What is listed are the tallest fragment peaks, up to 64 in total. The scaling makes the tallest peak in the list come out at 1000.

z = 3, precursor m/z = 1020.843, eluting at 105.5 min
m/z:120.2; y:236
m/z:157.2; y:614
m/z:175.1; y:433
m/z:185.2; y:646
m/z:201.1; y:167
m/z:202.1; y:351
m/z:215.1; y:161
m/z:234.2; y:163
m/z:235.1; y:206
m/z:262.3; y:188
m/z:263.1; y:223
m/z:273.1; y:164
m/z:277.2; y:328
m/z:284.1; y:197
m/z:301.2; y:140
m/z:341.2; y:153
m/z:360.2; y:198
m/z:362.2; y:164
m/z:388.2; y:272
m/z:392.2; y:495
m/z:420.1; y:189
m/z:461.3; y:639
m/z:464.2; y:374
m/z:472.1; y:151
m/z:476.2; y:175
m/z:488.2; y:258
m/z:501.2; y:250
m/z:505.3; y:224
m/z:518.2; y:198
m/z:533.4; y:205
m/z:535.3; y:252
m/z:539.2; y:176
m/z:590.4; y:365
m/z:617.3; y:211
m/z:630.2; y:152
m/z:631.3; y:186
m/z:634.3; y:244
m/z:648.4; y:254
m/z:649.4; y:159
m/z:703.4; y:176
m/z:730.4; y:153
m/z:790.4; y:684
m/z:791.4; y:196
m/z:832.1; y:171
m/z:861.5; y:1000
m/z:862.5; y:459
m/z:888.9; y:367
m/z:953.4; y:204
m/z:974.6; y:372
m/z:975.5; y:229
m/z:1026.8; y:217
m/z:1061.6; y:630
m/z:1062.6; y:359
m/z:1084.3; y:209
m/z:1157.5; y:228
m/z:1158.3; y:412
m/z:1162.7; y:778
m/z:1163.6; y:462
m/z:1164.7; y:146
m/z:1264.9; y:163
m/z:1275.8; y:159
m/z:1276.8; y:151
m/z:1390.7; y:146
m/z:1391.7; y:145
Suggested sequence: IASNFDVFDFELSGQDITSIASLETGKR
Match confidence: 99%
Modified residues: none; Protein: Aldo-keto reductase MSMEG_2408/MSMEI_2347 (MSMEG_2408, A0QV10); Organism: Mycolicibacterium smegmatis
Assigned peaks: y(8) 861.5; y(11) 1162.7; y(7) 790.4; b(2) 185.2; y(4) 461.3; y(10) 1061.6; a(2) or y(1)-H2O 157.2; y(11) isotope 1163.6; y(8) isotope 862.5; y(1) 175.1; y(9) 974.6; y(17)^2 888.9; y(5) 590.4; y(10) isotope 1062.6; b(6) 648.4; imm(F) 120.2; y(9) isotope 975.5; y(21)^2 1157.5; a(5) or b(9)^2 505.3; y(19)^2 1026.8; y(20)^2 1084.3; b(5) 533.4; y(3) 360.2; y(7) isotope 791.4; b(6)-NH3 631.3; y(6) 703.4; y(16)^2 832.1; y(23)^2 1264.9; y(12) 1275.8; b(7)-NH3 730.4; y(12) isotope 1276.8; y(13) 1390.7; y(13) isotope 1391.7

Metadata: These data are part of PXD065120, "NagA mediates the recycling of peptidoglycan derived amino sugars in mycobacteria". The origin of the sample is Mycolicibacterium smegmatis. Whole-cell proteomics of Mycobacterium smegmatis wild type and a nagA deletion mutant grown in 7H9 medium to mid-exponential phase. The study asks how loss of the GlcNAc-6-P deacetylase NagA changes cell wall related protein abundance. Sample conditions: material: whole cells; medium: Middlebrook 7H9; time: mid-exponential phase (OD600 0.8); genotype: nagA deletion mutant. Digest: trypsin. The measurements were made on Orbitrap Fusion. MS2 resolution: low (0.5 m/z tolerance).